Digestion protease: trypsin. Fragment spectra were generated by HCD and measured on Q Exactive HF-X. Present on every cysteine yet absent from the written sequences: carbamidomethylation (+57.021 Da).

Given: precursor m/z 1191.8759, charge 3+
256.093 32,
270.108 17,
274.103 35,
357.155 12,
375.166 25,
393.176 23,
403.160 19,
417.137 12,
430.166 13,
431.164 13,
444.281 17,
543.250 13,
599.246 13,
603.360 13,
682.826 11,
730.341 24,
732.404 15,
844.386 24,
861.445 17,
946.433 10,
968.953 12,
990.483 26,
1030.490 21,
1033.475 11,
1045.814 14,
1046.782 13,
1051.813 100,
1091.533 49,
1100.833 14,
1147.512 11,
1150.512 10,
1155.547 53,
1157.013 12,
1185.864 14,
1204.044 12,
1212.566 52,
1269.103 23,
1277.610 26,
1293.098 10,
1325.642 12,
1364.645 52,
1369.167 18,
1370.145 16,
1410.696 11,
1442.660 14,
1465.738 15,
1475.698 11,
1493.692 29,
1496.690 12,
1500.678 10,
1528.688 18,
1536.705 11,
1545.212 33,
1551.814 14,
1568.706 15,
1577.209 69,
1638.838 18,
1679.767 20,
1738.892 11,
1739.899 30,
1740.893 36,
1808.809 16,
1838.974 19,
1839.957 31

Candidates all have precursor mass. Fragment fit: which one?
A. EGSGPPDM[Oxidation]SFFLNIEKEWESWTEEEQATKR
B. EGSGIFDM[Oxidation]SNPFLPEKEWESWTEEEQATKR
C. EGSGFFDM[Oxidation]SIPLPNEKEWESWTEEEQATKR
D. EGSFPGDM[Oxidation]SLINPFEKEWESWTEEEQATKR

The answer is D. b and y ions matched to peaks: 14 for A, 14 for B, 14 for C and 23 for D.

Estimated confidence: 99%
Ions assigned:
y(5)	603.360
y(6) +E	732.404
y(7) +E	861.445
y(8) +E	990.483
y(9) +T	1091.533
y(10) +W	1277.610
y(11) +S	1364.645
y(11)++	682.826
y(12) +E	1493.692
y(13) +W	1679.767
y(14) +E	1808.809
y(15)++ +K	968.953
y(16)++ +E	1033.475
y(18)++ +PF	1155.547
y(19)++ +N	1212.566
y(20)++ +I	1269.103
y(21)++ +L	1325.642
y(22)++ +S	1369.167
y(23)++ +M[Oxidation]	1442.660
y(25)++ +GD	1528.688
y(26)++ +P	1577.209
b(3) +EGS	274.103
b(11)	1150.512
y(12)-H2O	1475.698
y(19)-NH3++	1204.044
y(26)-NH3++	1568.706
b(3)-H2O	256.093
b(4)-H2O	403.160
prec-H2O+++	1185.864
internal PGD	270.108
internal SWT-H2O	357.155
internal SWT	375.166